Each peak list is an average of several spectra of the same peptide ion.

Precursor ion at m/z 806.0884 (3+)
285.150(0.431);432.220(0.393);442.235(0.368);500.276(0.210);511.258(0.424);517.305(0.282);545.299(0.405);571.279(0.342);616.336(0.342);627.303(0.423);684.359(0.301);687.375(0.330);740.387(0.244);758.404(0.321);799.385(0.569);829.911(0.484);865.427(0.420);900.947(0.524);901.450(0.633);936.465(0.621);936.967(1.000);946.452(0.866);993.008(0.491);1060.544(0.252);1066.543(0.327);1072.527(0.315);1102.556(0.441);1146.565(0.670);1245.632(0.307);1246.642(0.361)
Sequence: VGQFLAAAAENVVSIFDIETHGK, confident
Intensity explained: 85%
Bond coverage: 14 of 22
Order not fixed by the main ion series: V1-Q3, A9-N11, S14-I15, T20-K23
Assignments:
285.150(0.431) "b3+";432.220(0.393) "b4+";442.235(0.368) "y4+";500.276(0.210) "n/a";511.258(0.424) "n/a";517.305(0.282) "a5+";545.299(0.405) "b5+";571.279(0.342) "y5+";616.336(0.342) "b6+";627.303(0.423) "n/a";684.359(0.301) "y6+";687.375(0.330) "b7+";740.387(0.244) "n/a";758.404(0.321) "b8+";799.385(0.569) "y7+";829.911(0.484) "y15++";865.427(0.420) "y16++";900.947(0.524) "y17++";901.450(0.633) "y17++ M+1";936.465(0.621) "y18++";936.967(1.000) "y18++ M+1";946.452(0.866) "y8+";993.008(0.491) "y19++";1060.544(0.252) "n/a";1066.543(0.327) "y20++";1072.527(0.315) "b11+";1102.556(0.441) "n/a";1146.565(0.670) "y10+";1245.632(0.307) "y11+";1246.642(0.361) "y11+ M+1"

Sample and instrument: The sample analysed here came from Zea mays. Fragmented using CID.